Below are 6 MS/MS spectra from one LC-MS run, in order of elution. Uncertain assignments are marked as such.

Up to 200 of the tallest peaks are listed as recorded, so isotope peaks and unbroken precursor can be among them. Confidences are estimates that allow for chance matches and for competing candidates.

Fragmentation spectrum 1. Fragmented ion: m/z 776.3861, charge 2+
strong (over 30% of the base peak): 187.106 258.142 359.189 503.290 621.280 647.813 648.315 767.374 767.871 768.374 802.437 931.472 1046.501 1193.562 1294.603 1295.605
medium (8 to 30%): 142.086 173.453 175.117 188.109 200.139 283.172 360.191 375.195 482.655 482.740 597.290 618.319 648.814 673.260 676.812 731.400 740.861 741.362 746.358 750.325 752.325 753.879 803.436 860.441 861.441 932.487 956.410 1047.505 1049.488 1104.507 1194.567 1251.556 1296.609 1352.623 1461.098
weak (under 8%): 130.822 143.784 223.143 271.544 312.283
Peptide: AK[+58.0055]TFDEALDKAER (confidence 75%)
Ion assignments:
767.374,parent-18^2+
1294.603,y11
1046.501,y9
647.813,y11^2+
767.871,parent-18^2+ isotope
1193.562,y10
503.290,y4
258.142,b2
931.472,y8
359.189,b3
1295.605,y11 isotope
768.374,parent-18^2+ 2nd isotope
802.437,y7
648.315,y11^2+ isotope
621.280,b5
1194.567,y10 isotope
648.814,y11^2+ 2nd isotope
731.400,y6
1047.505,y9 isotope
175.117,y1
740.861,y12^2+
618.319,y5
741.362,y12^2+ isotope
597.290,y10^2+
750.325,b6
375.195,y3
1296.609,y11 2nd isotope
200.139,int. KA
803.436,y7 isotope
360.191,b3 isotope

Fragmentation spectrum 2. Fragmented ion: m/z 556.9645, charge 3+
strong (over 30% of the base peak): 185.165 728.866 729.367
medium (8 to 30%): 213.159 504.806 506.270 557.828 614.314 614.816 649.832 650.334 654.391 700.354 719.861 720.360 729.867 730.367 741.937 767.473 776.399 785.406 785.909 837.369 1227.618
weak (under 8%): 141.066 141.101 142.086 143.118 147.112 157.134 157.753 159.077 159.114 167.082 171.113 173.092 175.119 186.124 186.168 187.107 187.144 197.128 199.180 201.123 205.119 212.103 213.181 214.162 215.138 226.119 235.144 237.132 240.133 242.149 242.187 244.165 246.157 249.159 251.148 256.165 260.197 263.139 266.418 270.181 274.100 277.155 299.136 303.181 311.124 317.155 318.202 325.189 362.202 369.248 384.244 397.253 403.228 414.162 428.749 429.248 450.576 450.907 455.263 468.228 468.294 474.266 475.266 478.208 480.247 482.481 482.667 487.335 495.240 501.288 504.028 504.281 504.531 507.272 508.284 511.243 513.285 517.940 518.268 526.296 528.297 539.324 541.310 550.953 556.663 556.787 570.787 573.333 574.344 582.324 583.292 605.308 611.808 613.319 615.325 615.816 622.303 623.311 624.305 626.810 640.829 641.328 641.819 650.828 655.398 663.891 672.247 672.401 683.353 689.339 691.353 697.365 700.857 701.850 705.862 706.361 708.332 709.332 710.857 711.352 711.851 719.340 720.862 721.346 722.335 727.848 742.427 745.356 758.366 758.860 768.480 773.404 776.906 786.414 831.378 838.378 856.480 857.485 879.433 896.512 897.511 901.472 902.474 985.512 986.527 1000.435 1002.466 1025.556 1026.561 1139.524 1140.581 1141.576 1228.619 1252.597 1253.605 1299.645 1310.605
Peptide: VLGTASDEELKAHLK[+58.0055] (confidence 40%); alternatively VLGTASDEELK[+58.0055]AHLK (confidence 35%)
Ion assignments under the best match:
728.866,y13^2+
729.367,y13^2+ isotope
185.165,a2
719.861,y13-18^2+
785.406,y14^2+
213.159,b2
649.832,y11^2+
720.360,y13-18^2+ isotope
729.867,y13^2+ 2nd isotope
785.909,y14^2+ isotope
614.314,y10^2+
650.334,y11^2+ isotope
654.391,y5
776.399,y14-18^2+
700.354,y12^2+
614.816,y10^2+ isotope
1227.618,y10
730.367,y13^2+ 3rd isotope
767.473,y6
1025.556,y8
896.512,y7
1140.581,y9
1228.619,y10 isotope
700.857,y12^2+ isotope
318.202,y2
504.281,y8-18^2+
186.168,a2 isotope
776.906,y14-18^2+ isotope
526.296,y4
720.862,y13-18^2+ 2nd isotope
205.119,y1
691.353,y12-18^2+
786.414,y14^2+ 2nd isotope
1141.576,y9 isotope
513.285,y8^2+
1026.561,y8 isotope
897.511,y7 isotope
214.162,b2 isotope
159.077,int. GT
605.308,y10-18^2+
655.398,y5 isotope
640.829,y11-18^2+
171.113,int. LG
455.263,y3
270.181,b3
187.107,y1-18
384.244,y6^2+
768.480,y6 isotope
141.066,int. GT-18
251.148,int. HL
143.118,int. LG-28
242.187,a3
508.284,y4-18
641.328,y11-18^2+ isotope
550.953,parent-18^3+
173.092,int. TA

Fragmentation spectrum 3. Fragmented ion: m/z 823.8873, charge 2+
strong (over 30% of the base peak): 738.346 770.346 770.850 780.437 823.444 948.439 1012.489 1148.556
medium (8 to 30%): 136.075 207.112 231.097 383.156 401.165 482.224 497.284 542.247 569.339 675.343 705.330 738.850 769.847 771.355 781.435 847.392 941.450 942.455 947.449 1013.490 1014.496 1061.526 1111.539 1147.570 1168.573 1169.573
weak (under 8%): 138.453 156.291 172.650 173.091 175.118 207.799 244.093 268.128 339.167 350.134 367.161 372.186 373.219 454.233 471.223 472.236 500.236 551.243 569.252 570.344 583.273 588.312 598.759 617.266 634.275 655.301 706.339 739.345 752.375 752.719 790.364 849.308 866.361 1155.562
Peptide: AYDQGVAC[+58.0055]PNPPSIR via the M+1 peak (confidence 90%)
Ion assignments:
1012.489,y9
780.437,y7
1013.490,y9 isotope
569.339,y5
941.450,y8
1168.573,y11
781.435,y7 isotope
942.455,y8 isotope
705.330,b7
1169.573,y11 isotope
136.075,Imm-Y
1014.496,y9 2nd isotope
207.112,a2
1111.539,y10
175.118,y1
570.344,y5 isotope
471.223,y8^2+
706.339,b7 isotope
350.134,b3
617.266,b6-17
849.308,b8-17
634.275,b6

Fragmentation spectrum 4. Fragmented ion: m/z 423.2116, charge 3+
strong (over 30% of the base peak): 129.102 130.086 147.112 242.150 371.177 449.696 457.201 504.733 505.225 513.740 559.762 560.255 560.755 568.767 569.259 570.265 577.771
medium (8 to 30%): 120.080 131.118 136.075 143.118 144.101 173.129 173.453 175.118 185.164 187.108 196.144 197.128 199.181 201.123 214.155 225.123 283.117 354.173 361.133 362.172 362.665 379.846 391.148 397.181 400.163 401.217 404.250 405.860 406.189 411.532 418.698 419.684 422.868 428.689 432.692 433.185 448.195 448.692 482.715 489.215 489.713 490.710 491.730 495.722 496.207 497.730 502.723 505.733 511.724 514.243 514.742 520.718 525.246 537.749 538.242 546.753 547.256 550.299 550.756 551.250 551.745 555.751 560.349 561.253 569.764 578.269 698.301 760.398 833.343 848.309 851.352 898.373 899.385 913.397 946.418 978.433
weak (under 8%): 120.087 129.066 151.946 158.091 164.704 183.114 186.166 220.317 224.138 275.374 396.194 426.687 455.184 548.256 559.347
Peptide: IQIGDAVEGTVK with a calcium ion in place of two protons (+37.947 Da); the site is not settled (confidence 90%)
Ion assignments:
513.740,y10^2+
569.259,y11-17^2+
504.733,y10-18^2+
568.767,y11-18^2+
129.102,y1-18
577.771,y11^2+
130.086,y1-17
505.225,y10-17^2+
147.112,y1
242.150,b2
570.265,y11-17^2+ 2nd isotope
371.177,y7^2+
457.201,y9^2+
569.764,y11-17^2+ isotope
362.172,y7-18^2+
448.195,y9-18^2+
225.123,b2-17
214.155,a2
514.243,y10^2+ isotope
173.129,int. TV-28
362.665,y7-17^2+
404.250,y4
913.397,y9
419.684,y8-18^2+
578.269,y11^2+ isotope
201.123,int. TV
514.742,y10^2+ 2nd isotope
428.689,y8^2+
224.138,b2-18
183.114,int. TV-18

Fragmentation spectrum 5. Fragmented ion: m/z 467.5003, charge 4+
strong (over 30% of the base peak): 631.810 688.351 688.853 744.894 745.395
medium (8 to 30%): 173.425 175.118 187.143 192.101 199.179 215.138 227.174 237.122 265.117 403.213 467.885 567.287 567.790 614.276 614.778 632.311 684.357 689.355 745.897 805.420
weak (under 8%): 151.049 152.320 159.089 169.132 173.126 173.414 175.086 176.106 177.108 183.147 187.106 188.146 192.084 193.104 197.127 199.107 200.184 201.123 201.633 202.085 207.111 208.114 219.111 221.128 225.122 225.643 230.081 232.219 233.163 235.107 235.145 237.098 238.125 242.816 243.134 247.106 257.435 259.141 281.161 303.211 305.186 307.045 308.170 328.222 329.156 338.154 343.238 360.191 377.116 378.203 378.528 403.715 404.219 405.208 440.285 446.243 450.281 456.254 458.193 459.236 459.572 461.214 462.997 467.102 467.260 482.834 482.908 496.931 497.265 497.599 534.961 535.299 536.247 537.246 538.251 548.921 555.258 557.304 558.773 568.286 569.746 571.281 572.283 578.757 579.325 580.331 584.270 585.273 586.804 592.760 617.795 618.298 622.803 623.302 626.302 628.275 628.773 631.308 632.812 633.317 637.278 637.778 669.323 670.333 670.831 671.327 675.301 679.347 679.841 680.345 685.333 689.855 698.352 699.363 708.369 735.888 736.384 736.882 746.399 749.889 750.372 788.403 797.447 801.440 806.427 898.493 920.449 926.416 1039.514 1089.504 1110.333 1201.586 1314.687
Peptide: YTILLEGRDPEEFKR via the M+1 peak (confidence 99%)
Modified residues: none
Calculated mass: 1864.9683 Da
Ion assignments:
688.351,y11^2+
744.894,y12^2+
688.853,y11^2+ isotope
631.810,y10^2+
745.395,y12^2+ isotope
567.287,y9^2+
187.143,int. TI-28
199.179,int. IL-28
632.311,y10^2+ isotope
237.122,a2
805.420,y6
403.213,y6^2+
689.355,y11^2+ 2nd isotope
745.897,y12^2+ 2nd isotope
227.174,int. IL
567.790,y9^2+ isotope
215.138,int. TI
175.118,y1
265.117,b2
746.399,y12^2+ 3rd isotope
689.855,y11^2+ 3rd isotope
632.812,y10^2+ 2nd isotope
403.715,y6^2+ isotope
579.325,y4
622.803,y10-18^2+
496.931,y12^3+
806.427,y6 isotope
736.384,y12-17^2+
247.106,b2-18
450.281,y3
459.236,y11^3+
623.302,y10-18^2+ isotope
679.841,y11-17^2+
225.643,y3^2+
735.888,y12-18^2+
360.191,b3-18
497.265,y12^3+ isotope
197.127,int. TI-18
708.369,y5
633.317,y10^2+ 3rd isotope
188.146,int. TI-28 isotope
238.125,a2 isotope
328.222,int. TIL
679.347,y11-18^2+
920.449,y7
459.572,y11^3+ isotope
378.528,y9^3+
281.161,y4-18^2+
801.440,y13^2+
631.308,int. PEEFK
329.156,int. GRD
680.345,y11-17^2+ isotope
580.331,y4 isotope
456.254,int. LEGR
736.882,y12-17^2+ isotope
200.184,int. IL-28 isotope
225.122,int. LE-18
303.211,y2
404.219,y6^2+ 2nd isotope
497.599,y12^3+ 2nd isotope
558.773,y9-17^2+
462.997,parent-17^4+
378.203,b3
243.134,int. LE

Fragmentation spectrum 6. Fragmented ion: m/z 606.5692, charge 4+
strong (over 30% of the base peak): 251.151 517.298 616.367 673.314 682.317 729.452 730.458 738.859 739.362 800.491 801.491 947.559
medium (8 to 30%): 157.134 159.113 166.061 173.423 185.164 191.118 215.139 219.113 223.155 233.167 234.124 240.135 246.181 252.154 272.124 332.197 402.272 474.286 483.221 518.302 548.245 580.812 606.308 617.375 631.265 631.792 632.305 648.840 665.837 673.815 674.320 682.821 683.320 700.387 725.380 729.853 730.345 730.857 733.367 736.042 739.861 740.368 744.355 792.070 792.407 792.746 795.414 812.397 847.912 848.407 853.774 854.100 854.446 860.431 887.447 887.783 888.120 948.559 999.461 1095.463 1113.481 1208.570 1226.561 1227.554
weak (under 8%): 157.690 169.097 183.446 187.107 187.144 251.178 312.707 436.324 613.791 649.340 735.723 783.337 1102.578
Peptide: IHPGN[+0.9840]NVGKGGDDTLFALVDGVVK (confidence 50%); alternatively IHPGNN[+0.9840]VGKGGDDTLFALVDGVVK (confidence 35%)
Ion assignments under the best match:
251.151,b2
616.367,y6
738.859,b15^2+
729.452,y7
800.491,y8
739.362,b15^2+ isotope
947.559,y9
682.317,b14^2+
673.314,b14-18^2+
517.298,y5
801.491,y8 isotope
730.458,y7 isotope
617.375,y6 isotope
847.912,b17^2+
402.272,y4
682.821,b14^2+ isotope
739.861,b15^2+ 2nd isotope
948.559,y9 isotope
673.815,b14-18^2+ isotope
848.407,b17^2+ isotope
733.367,b7
683.320,b14^2+ 2nd isotope
812.397,b16^2+
219.113,int. FA
631.792,b13^2+
272.124,int. VDG
730.345,b15-17^2+
252.154,b2 isotope
729.853,b15-18^2+
483.221,int. PGN[+0.9840]NV
518.302,y5 isotope
474.286,y9^2+
674.320,b14-18^2+ 2nd isotope
740.368,b15^2+ 3rd isotope
191.118,int. FA-28
246.181,y2
215.139,int. TL
223.155,a2
332.197,int. LFA
187.144,int. TL-28

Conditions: Study of urolithin metabolism by gut Enterocloster species. Cultures of E. asparagiformis, E. citroniae and E. pacaense were treated with urolithin M6 or DMSO vehicle, and untargeted proteomics was used to find proteins induced by the urolithin, leading to a 10-hydroxy urolithin dehydroxylase operon (uxd). Sample details: material: cell lysate; treatment: vehicle (DMSO); time: 4 h. The peptides result from digestion with trypsin. The peptides were measured on Orbitrap Fusion.